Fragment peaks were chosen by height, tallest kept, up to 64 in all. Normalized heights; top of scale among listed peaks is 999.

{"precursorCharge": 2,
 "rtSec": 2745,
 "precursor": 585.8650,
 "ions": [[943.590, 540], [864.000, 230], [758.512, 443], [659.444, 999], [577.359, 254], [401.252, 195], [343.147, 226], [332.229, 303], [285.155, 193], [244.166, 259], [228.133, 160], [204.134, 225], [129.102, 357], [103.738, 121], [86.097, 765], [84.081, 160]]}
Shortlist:
  INGQVITIKGK (confident)
Modified residues: none | Calculated monoisotopic mass: 1169.7132 Da | Intensity explained: 76% | Backbone bonds with an ion: 6 of 10 | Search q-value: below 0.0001 | Measured neutral mass: 1169.715 Da | Stretches of unproven order: I1-N2, I6-I8, G10-K11
Ions assigned: 204.134 y2 | 332.229 y3 | 659.444 y6 | 758.512 y7 | 943.590 y9 | 228.133 b2 | 285.155 b3 | 129.102 y1-18 | 84.081 immonium K-17 | 86.097 immonium L/I

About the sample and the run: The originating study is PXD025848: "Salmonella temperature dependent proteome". In terms of species, the sample is from Salmonella enterica subsp. enterica serovar Typhimurium str. 14028S. Recorded for this sample: strain: 14028s (NCTC 12023); genotype: wild type; material: whole cell lysate; treatment: growth temperature 20 °C; medium: LB medium. The proteins were cleaved with trypsin. Instrument | Q Exactive.